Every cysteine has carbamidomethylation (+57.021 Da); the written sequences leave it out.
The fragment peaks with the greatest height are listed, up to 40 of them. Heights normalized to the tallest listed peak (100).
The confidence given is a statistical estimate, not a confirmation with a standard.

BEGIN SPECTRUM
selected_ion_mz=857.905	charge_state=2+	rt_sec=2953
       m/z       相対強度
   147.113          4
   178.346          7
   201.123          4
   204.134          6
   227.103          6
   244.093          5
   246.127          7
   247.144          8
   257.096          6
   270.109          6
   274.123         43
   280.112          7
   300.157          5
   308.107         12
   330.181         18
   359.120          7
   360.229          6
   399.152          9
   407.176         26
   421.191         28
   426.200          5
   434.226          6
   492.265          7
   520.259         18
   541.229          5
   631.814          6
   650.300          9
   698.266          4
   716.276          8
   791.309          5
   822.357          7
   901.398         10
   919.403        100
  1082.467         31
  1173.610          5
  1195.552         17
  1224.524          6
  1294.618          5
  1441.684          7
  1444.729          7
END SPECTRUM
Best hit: ICFVLYPGDESTEGK - firm, 99%
Theoretical neutral mass: 1713.7920 Da
Share of listed intensity explained: 78%
Bond coverage: 10 of 14
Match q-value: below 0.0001
Precursor neutral mass: 1713.795 Da
Order not shown by the fragments: I1-C2, G8-D9, E10-S11, T12-E13
Fragment ions: 919.40 y9 | 274.12 b2 | 1082.47 y10 | 421.19 b3 | 407.18 int(CFV) | 520.26 b4 | 1195.55 y11 | 308.11 int(CF) | 901.40 y9-H2O | 399.15 int(PGDE) | 650.30 y6 | 247.14 int(FV) | 492.27 a4 | 246.13 a2 | 1441.68 y13 | 280.11 int(CF-CO) | 822.36 y8 | 360.23 int(FVL) | 270.11 int(PGD) | 204.13 y2 | 434.23 y4 | 1294.62 y12 | 147.11 y1

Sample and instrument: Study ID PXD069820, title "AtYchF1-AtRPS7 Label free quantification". The biological source of the sample is Arabidopsis thaliana. Sample conditions: material: whole seedlings; time: 11 days old. For digestion, trypsin was used. For these measurements the instrument was Orbitrap Fusion Lumos and fragmentation was done by HCD.